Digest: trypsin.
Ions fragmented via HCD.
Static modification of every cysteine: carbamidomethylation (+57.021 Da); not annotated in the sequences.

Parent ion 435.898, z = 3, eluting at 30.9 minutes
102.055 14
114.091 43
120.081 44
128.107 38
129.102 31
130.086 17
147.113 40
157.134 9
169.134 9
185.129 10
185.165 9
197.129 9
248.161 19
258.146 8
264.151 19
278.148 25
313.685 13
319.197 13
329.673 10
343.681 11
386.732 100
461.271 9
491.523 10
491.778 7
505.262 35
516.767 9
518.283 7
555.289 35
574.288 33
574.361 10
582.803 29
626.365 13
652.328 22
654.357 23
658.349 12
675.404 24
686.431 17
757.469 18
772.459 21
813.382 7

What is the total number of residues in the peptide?
11 amino acid residues.

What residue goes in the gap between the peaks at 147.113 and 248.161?
The separation is 101.048, consistent with threonine (T) at residue mass 101.048.

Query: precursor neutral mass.
1304.672 Da [(m/z − 1.00728) × 3].

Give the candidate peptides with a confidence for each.
(ac)-VERQVFGEATK
Posterior probability: 99%

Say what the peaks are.
147.113  y1
248.161  y2
319.197  y3
505.262  y5
652.328  y6
518.283  y9^2
582.803  y10^2
555.289  b4
278.148  b4^2
654.357  b5
129.102  y1-H2O
130.086  y1-NH3
574.288  y10-NH3^2
114.091  a1
626.365  a5
102.055  immonium E
120.081  immonium F